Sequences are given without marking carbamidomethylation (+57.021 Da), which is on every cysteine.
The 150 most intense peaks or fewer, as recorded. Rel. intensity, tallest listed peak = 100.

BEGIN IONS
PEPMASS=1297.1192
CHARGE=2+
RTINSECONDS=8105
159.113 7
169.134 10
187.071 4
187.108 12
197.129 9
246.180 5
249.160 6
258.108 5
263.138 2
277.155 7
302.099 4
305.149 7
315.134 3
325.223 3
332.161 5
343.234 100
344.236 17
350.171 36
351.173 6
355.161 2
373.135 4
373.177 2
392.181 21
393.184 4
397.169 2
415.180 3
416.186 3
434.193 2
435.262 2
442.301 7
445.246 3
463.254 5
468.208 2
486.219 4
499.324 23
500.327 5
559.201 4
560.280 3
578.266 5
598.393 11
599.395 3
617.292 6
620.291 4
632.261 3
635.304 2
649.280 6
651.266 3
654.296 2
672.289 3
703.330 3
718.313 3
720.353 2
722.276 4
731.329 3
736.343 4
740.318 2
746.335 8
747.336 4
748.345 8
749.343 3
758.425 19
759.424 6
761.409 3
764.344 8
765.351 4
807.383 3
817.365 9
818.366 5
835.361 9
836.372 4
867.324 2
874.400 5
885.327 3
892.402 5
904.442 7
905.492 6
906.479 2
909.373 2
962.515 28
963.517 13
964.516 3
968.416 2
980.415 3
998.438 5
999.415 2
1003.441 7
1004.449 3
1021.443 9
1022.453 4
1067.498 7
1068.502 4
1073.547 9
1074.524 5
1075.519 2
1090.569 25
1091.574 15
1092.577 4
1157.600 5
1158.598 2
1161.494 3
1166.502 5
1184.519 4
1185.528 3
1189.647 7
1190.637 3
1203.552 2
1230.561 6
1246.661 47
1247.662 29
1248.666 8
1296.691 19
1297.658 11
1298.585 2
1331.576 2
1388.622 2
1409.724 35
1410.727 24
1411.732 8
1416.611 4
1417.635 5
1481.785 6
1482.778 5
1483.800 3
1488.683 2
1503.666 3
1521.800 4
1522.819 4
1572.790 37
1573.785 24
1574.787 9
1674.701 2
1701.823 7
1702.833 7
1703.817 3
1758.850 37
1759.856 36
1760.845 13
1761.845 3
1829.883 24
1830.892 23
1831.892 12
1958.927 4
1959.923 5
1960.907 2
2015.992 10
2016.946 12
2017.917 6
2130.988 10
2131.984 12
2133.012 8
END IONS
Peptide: SVYLDGEAGEYYGVQGFCVGVPVK 99%
Modified residues: only the fixed ones
Chemical formula: C118H173N27O37S
Theoretical neutral mass: 2592.2206 Da
Backbone bonds with an ion: 20 of 23
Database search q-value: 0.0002
Protein match: Malate dehydrogenase 1 (mdh1, O67655)
Residues: 265-288
Measured neutral mass: 2592.224 Da
Cleavage: one end was not made by the enzyme
Residues the ladder does not order: S1-V2, D5-G6, V23-K24
Annotated peaks: 159.113 (a2), 169.134 (internal-VP-28), 187.071 (internal-GE), 187.108 (b2), 197.129 (internal-VP), 246.180 (y2), 249.160 (internal-YL-28), 258.108 (internal-GEA), 263.138 (internal-VY), 277.155 (internal-YL), 302.099 (internal-DGE), 325.223 (y3-18), 332.161 (b3-18), 343.234 (y3), 344.236 (y3 isotope), 350.171 (b3), 351.173 (b3 isotope), 373.135 (internal-DGEA), 392.181 (internal-YLD), 393.184 (internal-YLD isotope), 415.180 (internal-LDGE), 435.262 (a4), 442.301 (y4), 445.246 (b4-18), 463.254 (b4), 499.324 (y5), 500.327 (y5 isotope), 598.393 (y6), 599.395 (y6 isotope), 617.292 (b6-18), 635.304 (b6), 746.335 (b7-18), 747.336 (b7-18 isotope), 758.425 (y7), 759.424 (y7 isotope), 764.344 (b7), 765.351 (b7 isotope), 817.365 (b8-18), 818.366 (b8-18 isotope), 874.400 (b9-18), 892.402 (b9), 905.492 (y8), 962.515 (y9), 963.517 (y9 isotope), 964.516 (y9 2nd isotope), 1003.441 (b10-18), 1004.449 (b10-18 isotope), 1021.443 (b10), 1022.453 (b10 isotope), 1073.547 (y10-17), 1090.569 (y10), 1091.574 (y10 isotope), 1092.577 (y10 2nd isotope), 1166.502 (b11-18), 1184.519 (b11), 1185.528 (b11 isotope), 1189.647 (y11), 1246.661 (y12), 1247.662 (y12 isotope), 1248.666 (y12 2nd isotope), 1409.724 (y13), 1410.727 (y13 isotope), 1411.732 (y13 2nd isotope), 1503.666 (b14), 1572.790 (y14), 1573.785 (y14 isotope), 1574.787 (y14 2nd isotope), 1701.823 (y15), 1702.833 (y15 isotope), 1758.850 (y16), 1759.856 (y16 isotope), 1760.845 (y16 2nd isotope), 1761.845 (y16 3rd isotope), 1829.883 (y17), 1830.892 (y17 isotope), 1831.892 (y17 2nd isotope), 1958.927 (y18), 1959.923 (y18 isotope), 2130.988 (y20), 2131.984 (y20 isotope)

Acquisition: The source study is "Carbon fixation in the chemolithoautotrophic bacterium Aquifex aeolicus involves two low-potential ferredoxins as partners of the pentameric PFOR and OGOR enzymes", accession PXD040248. Sample origin: Aquifex aeolicus. Experimental condition: strain: VF5; material: cells; medium: SME mineral medium with thiosulfate under H2/CO2; time: late exponential phase; extract: total protein extract (5% SDS), S-Trap digestion. Proteins were digested with trypsin. The mass spectrometer used was Q Exactive, with HCD as the fragmentation method.